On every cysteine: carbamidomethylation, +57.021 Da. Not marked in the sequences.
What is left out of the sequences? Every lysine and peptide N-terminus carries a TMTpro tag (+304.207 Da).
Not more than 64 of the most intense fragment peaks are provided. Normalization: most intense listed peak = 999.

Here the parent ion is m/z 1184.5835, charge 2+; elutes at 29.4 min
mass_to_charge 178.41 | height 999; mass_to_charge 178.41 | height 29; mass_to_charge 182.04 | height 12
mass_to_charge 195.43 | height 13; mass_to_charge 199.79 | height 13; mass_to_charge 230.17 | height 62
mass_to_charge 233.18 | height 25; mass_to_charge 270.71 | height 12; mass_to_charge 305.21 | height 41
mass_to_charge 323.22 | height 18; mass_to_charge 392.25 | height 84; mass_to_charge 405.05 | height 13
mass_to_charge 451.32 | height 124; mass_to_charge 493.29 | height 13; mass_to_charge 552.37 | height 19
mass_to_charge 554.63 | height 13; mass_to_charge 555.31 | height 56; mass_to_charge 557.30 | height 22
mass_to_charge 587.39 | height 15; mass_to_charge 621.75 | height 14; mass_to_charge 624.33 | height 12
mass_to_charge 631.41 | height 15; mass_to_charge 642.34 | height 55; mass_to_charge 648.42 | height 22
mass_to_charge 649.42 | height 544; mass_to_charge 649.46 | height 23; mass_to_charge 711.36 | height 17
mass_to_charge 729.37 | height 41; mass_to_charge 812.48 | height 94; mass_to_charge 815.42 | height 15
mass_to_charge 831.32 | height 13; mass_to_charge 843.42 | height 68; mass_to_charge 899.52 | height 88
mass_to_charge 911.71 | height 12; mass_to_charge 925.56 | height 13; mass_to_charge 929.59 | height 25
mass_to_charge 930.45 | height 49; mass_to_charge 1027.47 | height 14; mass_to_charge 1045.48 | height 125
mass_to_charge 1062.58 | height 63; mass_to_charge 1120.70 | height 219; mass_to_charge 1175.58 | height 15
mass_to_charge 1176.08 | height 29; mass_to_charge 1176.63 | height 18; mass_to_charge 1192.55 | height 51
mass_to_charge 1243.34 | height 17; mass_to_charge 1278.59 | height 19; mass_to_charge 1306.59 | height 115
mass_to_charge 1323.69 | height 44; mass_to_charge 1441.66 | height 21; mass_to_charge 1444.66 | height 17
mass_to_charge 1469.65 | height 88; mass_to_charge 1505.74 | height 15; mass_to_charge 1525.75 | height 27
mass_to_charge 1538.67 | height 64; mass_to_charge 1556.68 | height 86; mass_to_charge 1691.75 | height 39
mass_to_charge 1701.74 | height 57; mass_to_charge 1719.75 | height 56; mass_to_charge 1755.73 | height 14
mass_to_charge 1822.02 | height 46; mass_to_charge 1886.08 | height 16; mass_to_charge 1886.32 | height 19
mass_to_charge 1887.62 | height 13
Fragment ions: 649.42 y3 | 1045.48 b7 | 451.32 y1 | 1306.59 b9 | 812.48 y4 | 1469.65 b10 | 899.52 y5 | 1556.68 b11 | 392.25 b1 | 843.42 b5 | 1538.67 b11-H2O | 1062.58 y6 | 1701.74 b12-H2O | 1719.75 b12 | 555.31 b2 | 642.34 b3 | 1192.55 b8 | 930.45 b6 | 1323.69 y8 | 305.21 whole tag | 729.37 b4 | 1691.75 a12 | 1176.08 parent-NH3^2+ | 1525.75 y10 | 1441.66 a10 | 552.37 y2 | 1278.59 a9 | 1176.63 y7 | 711.36 b4-H2O | 631.41 y3-H2O | 815.42 a5 | 1175.58 parent-H2O^2+ | 1027.47 b7-H2O | 624.33 b3-H2O
Top candidate: SYSSNSDFNYSYPTK
Assignment confidence: firm, 99%
Molecular formula: C94[13C]14H156N20[15N]4O35 | Monoisotopic mass: 2367.1516 Da | Precursor mass error: +0.4 ppm | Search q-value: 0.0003 | Peptide ends: one end was not made by the enzyme | Residues the ladder does not order: none

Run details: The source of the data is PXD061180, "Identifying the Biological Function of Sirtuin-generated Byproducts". The biological material was derived from Homo sapiens. Sample conditions: strain: HCT116; material: cell lysate; extract: soluble fraction after 48-58 °C heat gradient; multiplexed treatments: water control, O-acetyl-ADP-ribose, ADP-ribose, nicotinamide, NAD, AMP (1 mM each). Digest: trypsin. Fragmentation by HCD; spectra measured on Orbitrap Fusion Lumos.